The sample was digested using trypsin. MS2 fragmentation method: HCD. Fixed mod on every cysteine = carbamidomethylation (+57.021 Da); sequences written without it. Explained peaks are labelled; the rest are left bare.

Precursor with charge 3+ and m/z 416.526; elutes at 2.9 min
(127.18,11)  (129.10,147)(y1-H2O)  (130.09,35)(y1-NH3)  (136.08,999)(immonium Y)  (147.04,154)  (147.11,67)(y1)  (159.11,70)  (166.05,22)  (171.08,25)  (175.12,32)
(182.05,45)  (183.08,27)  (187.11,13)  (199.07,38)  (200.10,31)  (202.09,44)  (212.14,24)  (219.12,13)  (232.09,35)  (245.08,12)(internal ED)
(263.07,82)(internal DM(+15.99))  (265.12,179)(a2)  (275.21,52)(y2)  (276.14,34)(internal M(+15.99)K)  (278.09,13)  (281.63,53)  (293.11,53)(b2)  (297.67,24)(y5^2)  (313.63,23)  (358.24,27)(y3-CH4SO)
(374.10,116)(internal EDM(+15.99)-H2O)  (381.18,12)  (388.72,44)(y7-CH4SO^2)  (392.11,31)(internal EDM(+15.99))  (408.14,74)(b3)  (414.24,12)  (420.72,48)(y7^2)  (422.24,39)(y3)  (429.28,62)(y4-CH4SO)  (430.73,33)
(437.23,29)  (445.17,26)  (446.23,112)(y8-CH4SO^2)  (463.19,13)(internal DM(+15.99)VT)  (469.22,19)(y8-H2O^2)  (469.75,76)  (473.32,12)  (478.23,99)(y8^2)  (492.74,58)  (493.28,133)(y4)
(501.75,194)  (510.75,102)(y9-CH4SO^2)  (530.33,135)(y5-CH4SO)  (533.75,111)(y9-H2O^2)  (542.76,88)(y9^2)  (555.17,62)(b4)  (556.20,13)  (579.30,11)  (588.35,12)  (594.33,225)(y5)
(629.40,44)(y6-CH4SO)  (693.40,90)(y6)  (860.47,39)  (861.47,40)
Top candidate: YEDM(+15.99)VTAM(+15.99)KK - 99%
Modifications: oxidation on M4 and oxidation on M8 | Share of listed intensity explained: 73% | Backbone bonds with an ion: 9 of 9 | Residues the ladder does not order: none